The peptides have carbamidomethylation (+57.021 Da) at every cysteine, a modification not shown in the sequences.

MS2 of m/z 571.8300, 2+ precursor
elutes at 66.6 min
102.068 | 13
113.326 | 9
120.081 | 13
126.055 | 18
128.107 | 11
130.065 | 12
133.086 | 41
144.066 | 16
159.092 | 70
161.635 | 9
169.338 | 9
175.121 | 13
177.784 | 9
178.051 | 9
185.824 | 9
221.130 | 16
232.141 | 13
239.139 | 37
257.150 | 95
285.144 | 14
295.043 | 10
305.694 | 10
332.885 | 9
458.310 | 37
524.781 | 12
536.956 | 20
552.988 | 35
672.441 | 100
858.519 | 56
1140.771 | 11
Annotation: y1+ 175.12, y2+ 232.14, y4+ 458.31, y6+ 672.44, y7+ 858.52, b2+ 285.14, a1+ 144.07, a2+ 257.15, immonium W 159.09
Possible identities:
1. [Acetyl]-ELWTILLGR (98%)
Modifications: acetylation on the N-terminus
Monoisotopic mass: 1141.6495 Da
Mass error: -3.6 ppm
Source protein: Nucleoporin NUP188 (NUP188, Q5SRE5)
Order not shown by the fragments: E1-L2, T4-I5

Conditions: The sample was obtained from Homo sapiens. Experimental condition: material: ejaculated spermatozoa. The peptides come from proteins digested with trypsin. Fragmentation = HCD.